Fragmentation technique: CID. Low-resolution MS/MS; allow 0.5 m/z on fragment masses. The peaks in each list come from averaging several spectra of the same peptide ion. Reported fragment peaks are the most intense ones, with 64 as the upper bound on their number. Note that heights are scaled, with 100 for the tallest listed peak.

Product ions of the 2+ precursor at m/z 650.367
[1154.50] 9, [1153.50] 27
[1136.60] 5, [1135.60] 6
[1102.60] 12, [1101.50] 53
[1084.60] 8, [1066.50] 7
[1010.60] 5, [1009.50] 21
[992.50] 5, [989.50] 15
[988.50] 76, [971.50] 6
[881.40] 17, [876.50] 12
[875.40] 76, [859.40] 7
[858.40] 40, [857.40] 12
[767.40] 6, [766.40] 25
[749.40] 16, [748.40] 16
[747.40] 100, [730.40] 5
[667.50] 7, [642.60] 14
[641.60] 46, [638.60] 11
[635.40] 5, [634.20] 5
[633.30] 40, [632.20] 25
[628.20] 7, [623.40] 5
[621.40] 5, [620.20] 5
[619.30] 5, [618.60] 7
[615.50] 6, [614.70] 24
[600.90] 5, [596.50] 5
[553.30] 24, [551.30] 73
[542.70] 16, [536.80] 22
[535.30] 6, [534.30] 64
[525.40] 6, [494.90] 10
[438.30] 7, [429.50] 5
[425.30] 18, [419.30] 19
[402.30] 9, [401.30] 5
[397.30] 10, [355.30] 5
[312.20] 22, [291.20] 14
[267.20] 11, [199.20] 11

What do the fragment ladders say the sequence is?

The precursor ion (m/z 650.367, charge 2+) has a neutral mass of 1298.719 Da.

Series: y; read from: C-terminus; start: water plus a proton (19.018):
y ion 291.20: +272.18 = a gap, not read here
y ion 419.30: +128.10 = K/Q
y ion 534.30: +115.00 = D
y ion 633.30: +99.00 = V
y ion 747.40: +114.10 = N
y ion 875.40: +128.00 = K/Q
y ion 988.50: +113.10 = L/I
y ion 1101.50: +113.00 = L/I
Final y -> MH+: 198.23 = perhaps P + T, or V + V (order unknown)

The b series is read from the N-terminus and starts from a proton (1.007):
b2 199.20: +198.19 = perhaps P + T, or V + V (order unknown)
b3 312.20: +113.00 = L/I
b4 425.30: +113.10 = L/I
b5 553.30: +128.00 = K/Q
b6 667.50: +114.20 = N
b7 766.40: +98.90 = V
b8 881.40: +115.00 = D
b9 1009.50: +128.10 = K/Q
b10 1066.50: +57.00 = G
b11 1153.50: +87.00 = S
From the last b ion up to MH+ less water: 128.22 = K/Q

Partial sequence: (198.19 Da)LL(K/Q)NVD(K/Q)GS(K/Q). Any L could be I.

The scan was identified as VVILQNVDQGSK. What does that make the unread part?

VV weighs 198.137, for the gap of 198.19.
Total: 1298.719 Da calculated, 1298.719 Da from the precursor.

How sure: very high
What each peak is: 291.20 is y3 | 419.30 is y4 | 534.30 is y5 | 633.30 is y6 | 747.40 is y7 | 875.40 is y8 | 438.30 is y8²⁺ | 988.50 is y9 | 494.90 is y9²⁺ | 1101.50 is y10 | 551.30 is y10²⁺ | 600.90 is y11²⁺ | 199.20 is b2 | 312.20 is b3 | 425.30 is b4 | 553.30 is b5 | 667.50 is b6 | 766.40 is b7 | 881.40 is b8 | 1009.50 is b9 | 1066.50 is b10 | 1153.50 is b11 | 401.30 is y4-H2O | 402.30 is y4-NH3 | 730.40 is y7-NH3 | 857.40 is y8-H2O | 858.40 is y8-NH3 | 971.50 is y9-NH3 | 1084.60 is y10-NH3 | 749.40 is b7-NH3 | 992.50 is b9-NH3 | 1135.60 is b11-H2O | 397.30 is a4 | 525.40 is a5 | 641.60 is parent-H2O²⁺ | 634.20 is y6 13C | 767.40 is b7 13C | 859.40 is y8-NH3 13C | 876.50 is y8 13C | 989.50 is y9 13C | 1010.60 is b9 13C | 1102.60 is y10 13C | 1154.50 is b11 13C